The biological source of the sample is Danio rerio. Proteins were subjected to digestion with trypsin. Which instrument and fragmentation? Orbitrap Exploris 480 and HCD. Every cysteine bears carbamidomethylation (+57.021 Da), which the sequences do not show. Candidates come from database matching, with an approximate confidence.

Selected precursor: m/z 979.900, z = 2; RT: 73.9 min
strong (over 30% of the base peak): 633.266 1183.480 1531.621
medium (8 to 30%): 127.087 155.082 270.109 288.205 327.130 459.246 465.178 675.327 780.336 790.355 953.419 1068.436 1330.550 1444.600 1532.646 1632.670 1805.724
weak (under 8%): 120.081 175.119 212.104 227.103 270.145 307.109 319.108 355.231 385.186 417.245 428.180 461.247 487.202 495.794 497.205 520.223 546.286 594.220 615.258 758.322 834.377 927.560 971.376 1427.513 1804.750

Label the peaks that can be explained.
120.081 -> F immonium; 127.087 -> a2; 155.082 -> b2; 175.119 -> y1; 212.104 -> b3; 270.109 -> int(PGD); 288.205 -> y2; 327.130 -> b4; 417.245 -> y3; 428.180 -> b5; 497.205 -> b6-H2O; 546.286 -> y4; 675.327 -> y5; 758.322 -> b8-H2O; 790.355 -> y6; 953.419 -> y7; 971.376 -> prec-NH3++; 1068.436 -> y8; 1183.480 -> y9; 1330.550 -> y10; 1444.600 -> y11; 1531.621 -> y12; 1632.670 -> y13; 1804.750 -> y15

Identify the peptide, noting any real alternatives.
1. GPGDTSNFDDYDEEEIR (98%)